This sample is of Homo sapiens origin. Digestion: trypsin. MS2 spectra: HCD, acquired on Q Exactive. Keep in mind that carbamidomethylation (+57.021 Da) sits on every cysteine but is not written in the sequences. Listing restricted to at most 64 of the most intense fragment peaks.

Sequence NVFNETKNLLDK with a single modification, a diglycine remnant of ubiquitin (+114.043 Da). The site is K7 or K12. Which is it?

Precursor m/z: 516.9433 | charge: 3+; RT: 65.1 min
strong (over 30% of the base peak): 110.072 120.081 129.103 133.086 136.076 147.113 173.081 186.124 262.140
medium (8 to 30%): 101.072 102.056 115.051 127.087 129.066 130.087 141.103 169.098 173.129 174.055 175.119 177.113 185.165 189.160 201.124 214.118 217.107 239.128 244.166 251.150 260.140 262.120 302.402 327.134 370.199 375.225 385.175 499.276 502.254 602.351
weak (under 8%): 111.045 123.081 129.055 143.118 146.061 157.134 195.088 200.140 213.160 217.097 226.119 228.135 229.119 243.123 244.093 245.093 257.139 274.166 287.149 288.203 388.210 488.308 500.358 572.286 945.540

For y1 at 147.113, y2 at 262.140 and y3 at 375.225, K7 gives a match and placement on K12 gives none. Localized to K7: NVFNETK(+114.04)NLLDK.

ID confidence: 90%
Fragment assignments: 102.056 [immonium E], 120.081 [immonium F], 129.103 [y1-18], 130.087 [y1-17], 147.113 [y1], 186.124 [a2], 214.118 [b2], 262.140 [y2], 375.225 [y3], 488.308 [y4], 602.351 [y5], 945.540 [y7]